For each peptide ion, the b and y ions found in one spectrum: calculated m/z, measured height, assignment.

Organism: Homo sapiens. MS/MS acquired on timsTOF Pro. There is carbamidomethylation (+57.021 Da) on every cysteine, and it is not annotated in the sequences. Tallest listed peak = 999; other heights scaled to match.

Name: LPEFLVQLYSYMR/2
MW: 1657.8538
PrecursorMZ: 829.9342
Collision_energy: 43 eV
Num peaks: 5
340.187 872 b3
469.223 999 y3
1172.613 786 y9
1190.646 701 b10
1319.682 393 y10

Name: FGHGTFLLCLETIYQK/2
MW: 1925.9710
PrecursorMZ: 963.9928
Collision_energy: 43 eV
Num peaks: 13
342.156 488 b3
438.235 576 y3
551.319 312 y4
647.294 999 b6
652.366 384 y5
760.378 975 b7
781.409 176 y6
894.493 519 y7
1033.492 623 b9
1146.576 248 b10
1167.608 471 y9
1275.619 232 b11
1427.760 360 y11

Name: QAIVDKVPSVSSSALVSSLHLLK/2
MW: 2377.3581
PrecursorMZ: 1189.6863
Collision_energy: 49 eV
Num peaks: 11
412.255 432 b4
510.340 864 y4
655.377 999 b6
754.446 970 b7
797.488 538 y7
1037.599 346 b10
1080.678 941 y10
1124.631 423 b11
1254.742 547 y12
1341.774 643 y13
1624.927 615 y16

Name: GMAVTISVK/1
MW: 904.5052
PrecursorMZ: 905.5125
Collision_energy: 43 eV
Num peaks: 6
260.106 990 b3
446.297 687 y4
460.222 889 b5
547.345 999 y5
573.307 495 b6
759.407 742 b8

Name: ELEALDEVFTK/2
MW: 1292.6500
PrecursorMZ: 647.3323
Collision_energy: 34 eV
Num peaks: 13
243.134 522 b2
248.160 566 y2
372.177 241 b3
395.229 518 y3
443.214 375 b4
623.340 571 y5
671.325 85 b6
738.367 999 y6
800.367 535 b7
851.451 299 y7
922.488 254 y8
1051.531 343 y9
1164.615 227 y10

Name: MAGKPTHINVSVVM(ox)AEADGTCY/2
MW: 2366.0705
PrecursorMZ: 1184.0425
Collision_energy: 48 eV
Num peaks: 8
388.201 593 b4
443.159 999 y3
615.208 489 y5
686.245 613 y6
886.325 420 y8
1033.360 420 y9
1049.556 475 b10
1334.725 386 b13

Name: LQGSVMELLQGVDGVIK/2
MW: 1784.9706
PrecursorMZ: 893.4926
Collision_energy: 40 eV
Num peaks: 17
242.150 766 b2
386.203 999 b4
416.287 637 y4
485.272 620 b5
531.314 198 y5
687.404 405 y7
745.355 887 b7
815.462 448 y8
858.439 370 b8
928.546 586 y9
971.523 542 b9
1041.630 655 y10
1170.673 836 y11
1301.713 164 y12
1400.782 379 y13
1427.720 758 b14
1544.835 327 y15

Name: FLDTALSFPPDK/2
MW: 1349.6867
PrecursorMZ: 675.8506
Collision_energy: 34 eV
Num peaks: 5
359.193 380 y3
456.245 488 y4
603.314 999 y5
690.346 534 y6
1090.542 596 y10

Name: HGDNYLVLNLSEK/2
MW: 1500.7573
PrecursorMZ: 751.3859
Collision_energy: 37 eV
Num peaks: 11
476.271 770 y4
587.221 636 b5
590.314 530 y5
700.305 363 b6
703.398 999 y6
799.373 335 b7
802.467 419 y7
912.457 553 b8
1026.500 117 b9
1078.614 123 y9
1192.657 279 y10

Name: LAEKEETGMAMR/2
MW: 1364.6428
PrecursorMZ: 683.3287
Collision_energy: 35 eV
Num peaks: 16
314.171 71 b3
377.197 160 y3
442.266 119 b4
508.237 152 y4
565.258 433 y5
571.309 255 b5
666.306 271 y6
700.351 126 b6
795.349 312 y7
801.399 138 b7
858.420 102 b8
924.391 999 y8
1052.486 119 y9
1060.498 31 b10
1181.529 295 y10
1252.566 104 y11

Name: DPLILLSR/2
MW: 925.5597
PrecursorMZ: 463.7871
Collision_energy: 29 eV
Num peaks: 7
326.171 513 b3
375.235 304 y3
439.255 330 b4
488.319 908 y4
601.403 769 y5
714.487 999 y6
811.540 221 y7

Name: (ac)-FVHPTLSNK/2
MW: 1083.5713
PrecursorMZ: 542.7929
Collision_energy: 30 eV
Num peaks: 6
261.156 372 y2
348.188 367 y3
461.272 338 y4
624.314 400 b5
737.398 280 b6
824.430 999 b7

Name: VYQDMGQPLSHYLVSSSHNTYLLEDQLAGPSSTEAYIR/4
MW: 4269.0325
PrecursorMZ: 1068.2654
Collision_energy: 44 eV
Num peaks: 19
512.259 899 y9^2
522.303 467 y4
540.770 549 y10^2
576.288 789 y11^2
637.265 298 b5
651.346 450 y5
752.394 497 y6
816.398 508 b14^2
839.426 683 y7
926.458 199 y8
1023.511 210 y9
1064.034 701 y19^2
1080.532 432 y10
1123.021 999 b20^2
1151.569 333 y11
1256.573 391 b11
1439.671 240 b25^2
1503.701 158 b26^2
1624.272 304 b29^2

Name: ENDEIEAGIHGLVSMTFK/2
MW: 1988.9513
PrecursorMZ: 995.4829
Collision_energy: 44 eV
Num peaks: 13
488.162 677 b4
526.269 653 y4
601.246 850 b5
613.301 440 y5
712.370 999 y6
730.289 732 b6
801.326 527 b7
858.348 574 b8
882.475 976 y8
1019.534 370 y9
1108.491 362 b10
1260.677 197 y12
1377.664 755 b13